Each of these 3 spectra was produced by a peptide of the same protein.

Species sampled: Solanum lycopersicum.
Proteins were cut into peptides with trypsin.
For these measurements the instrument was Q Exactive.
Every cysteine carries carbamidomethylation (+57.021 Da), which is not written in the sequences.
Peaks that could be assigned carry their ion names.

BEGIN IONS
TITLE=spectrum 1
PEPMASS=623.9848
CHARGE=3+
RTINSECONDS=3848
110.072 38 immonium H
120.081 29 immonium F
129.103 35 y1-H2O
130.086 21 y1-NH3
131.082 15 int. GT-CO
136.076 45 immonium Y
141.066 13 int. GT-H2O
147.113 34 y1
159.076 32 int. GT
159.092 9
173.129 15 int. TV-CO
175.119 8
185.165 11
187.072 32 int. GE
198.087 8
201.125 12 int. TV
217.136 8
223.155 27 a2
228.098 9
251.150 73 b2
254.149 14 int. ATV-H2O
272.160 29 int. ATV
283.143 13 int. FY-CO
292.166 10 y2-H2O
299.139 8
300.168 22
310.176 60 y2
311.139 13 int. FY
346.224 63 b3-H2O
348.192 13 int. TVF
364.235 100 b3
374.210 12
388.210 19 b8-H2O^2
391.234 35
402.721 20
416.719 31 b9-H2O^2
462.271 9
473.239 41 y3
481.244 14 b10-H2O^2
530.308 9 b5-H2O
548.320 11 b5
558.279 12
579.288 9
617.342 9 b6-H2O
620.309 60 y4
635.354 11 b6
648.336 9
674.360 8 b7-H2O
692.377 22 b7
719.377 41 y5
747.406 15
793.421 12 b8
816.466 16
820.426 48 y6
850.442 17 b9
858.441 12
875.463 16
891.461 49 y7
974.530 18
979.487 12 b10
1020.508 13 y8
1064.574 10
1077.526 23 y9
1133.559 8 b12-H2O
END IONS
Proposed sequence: HLIPSSGTGEATVFYYK
Chance of being right: 0.99

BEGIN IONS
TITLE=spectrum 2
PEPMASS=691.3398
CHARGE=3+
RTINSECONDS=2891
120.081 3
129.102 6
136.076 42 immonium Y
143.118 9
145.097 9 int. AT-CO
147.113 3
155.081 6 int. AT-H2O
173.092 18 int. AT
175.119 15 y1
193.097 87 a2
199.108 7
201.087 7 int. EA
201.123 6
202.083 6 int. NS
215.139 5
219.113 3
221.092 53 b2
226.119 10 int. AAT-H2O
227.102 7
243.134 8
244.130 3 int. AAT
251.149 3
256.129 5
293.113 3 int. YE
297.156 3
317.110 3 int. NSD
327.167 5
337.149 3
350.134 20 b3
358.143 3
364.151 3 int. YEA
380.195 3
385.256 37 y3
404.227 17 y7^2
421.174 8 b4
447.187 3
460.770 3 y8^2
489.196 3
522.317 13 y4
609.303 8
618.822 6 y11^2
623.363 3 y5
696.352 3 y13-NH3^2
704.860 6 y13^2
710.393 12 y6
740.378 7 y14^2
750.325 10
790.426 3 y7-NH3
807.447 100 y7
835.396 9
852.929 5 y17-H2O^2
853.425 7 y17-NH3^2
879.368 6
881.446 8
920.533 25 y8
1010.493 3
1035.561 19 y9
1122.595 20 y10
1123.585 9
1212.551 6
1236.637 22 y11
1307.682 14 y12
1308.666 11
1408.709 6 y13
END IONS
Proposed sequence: GYEAATATANSDLPSTHPIR
Chance of being right: 0.99

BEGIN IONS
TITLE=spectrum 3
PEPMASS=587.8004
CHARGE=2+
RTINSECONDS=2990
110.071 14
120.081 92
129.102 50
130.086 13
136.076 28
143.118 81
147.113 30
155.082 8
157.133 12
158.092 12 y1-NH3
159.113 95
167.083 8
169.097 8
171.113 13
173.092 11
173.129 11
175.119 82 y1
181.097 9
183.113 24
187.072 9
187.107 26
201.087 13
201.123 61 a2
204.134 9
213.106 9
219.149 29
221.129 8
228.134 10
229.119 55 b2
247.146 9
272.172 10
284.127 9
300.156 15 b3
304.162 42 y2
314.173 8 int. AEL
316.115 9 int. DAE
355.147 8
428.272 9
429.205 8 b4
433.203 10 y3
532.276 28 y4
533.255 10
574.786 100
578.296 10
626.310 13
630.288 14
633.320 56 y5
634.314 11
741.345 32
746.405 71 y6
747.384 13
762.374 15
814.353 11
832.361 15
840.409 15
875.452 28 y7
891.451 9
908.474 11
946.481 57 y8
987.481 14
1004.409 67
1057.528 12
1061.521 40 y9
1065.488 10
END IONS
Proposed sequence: LDAELTVEER
Chance of being right: 0.99

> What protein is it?
14-3-3 domain-containing protein (LOC101257398, A0A3Q7EAX2).

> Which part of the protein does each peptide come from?
LDAELTVEER (11-20), HLIPSSGTGEATVFYYK (85-101), GYEAATATANSDLPSTHPIR (129-148).

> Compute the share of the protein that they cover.
The peptides cover 47 of the 249 residues, i.e. 19%.